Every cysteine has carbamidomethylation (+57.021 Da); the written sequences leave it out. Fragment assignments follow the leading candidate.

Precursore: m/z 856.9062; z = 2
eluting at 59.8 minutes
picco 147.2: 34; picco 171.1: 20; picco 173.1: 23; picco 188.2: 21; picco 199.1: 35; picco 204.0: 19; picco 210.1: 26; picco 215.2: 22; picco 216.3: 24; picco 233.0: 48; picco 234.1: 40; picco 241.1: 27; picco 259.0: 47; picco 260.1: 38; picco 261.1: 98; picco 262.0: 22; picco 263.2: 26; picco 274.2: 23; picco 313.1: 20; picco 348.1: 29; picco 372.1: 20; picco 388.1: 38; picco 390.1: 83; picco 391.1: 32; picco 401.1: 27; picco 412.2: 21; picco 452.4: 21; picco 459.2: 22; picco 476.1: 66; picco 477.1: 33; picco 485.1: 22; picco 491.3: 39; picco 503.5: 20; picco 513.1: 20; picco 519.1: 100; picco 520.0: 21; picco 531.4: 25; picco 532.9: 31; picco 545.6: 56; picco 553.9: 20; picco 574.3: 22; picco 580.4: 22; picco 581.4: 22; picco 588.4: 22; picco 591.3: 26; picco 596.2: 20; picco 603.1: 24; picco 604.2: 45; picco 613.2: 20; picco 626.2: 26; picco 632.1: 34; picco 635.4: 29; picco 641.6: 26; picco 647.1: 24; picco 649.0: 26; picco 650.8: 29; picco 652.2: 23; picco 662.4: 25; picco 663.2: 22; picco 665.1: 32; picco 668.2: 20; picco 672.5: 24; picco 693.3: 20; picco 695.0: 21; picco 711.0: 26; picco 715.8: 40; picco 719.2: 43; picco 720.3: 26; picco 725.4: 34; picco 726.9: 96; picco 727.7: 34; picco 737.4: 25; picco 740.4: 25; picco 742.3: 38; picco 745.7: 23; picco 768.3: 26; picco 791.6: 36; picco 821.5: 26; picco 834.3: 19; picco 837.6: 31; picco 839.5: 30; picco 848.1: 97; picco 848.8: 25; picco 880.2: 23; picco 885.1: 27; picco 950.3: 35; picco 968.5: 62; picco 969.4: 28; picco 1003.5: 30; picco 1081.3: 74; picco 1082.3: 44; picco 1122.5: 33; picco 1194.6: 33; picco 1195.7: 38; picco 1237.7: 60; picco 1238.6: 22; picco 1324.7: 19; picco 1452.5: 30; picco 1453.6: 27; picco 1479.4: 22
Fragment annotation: 147.2 -> y1; 233.0 -> a2; 261.1 -> b2; 348.1 -> y3; 372.1 -> b3-H2O; 390.1 -> b3; 391.1 -> b3 isotope; 459.2 -> y4-NH3; 476.1 -> y4; 519.1 -> b4; 520.0 -> b4 isotope; 574.3 -> y5-NH3; 591.3 -> y5; 632.1 -> b5; 662.4 -> y11²⁺; 726.9 -> y12²⁺; 742.3 -> y6; 791.6 -> y13²⁺; 848.1 -> precursor-H2O²⁺; 968.5 -> y8; 969.4 -> y8 isotope; 1081.3 -> y9; 1082.3 -> y9 isotope; 1122.5 -> b9; 1194.6 -> y10; 1237.7 -> b10; 1238.6 -> b10 isotope; 1452.5 -> y12; 1453.6 -> y12 isotope
Call: MEEEILLLEDQNSK with a sodium ion in place of a proton (+21.982 Da); the site is not settled - probable, 90%

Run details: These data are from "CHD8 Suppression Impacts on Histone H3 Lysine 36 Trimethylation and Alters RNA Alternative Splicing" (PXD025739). The sample was obtained from Homo sapiens. Sample details: strain: iPSC-derived neural progenitor line GM8330-8; material: nuclear fraction; treatment: CHD8 immunoprecipitation (antibody NB100-60417, N-terminal); extract: co-immunoprecipitate, in-gel trypsin digest. The peptides come from proteins digested with trypsin. MS instrument: Orbitrap Fusion | fragmentation: HCD. Fragment m/z values are accurate only to about 0.5.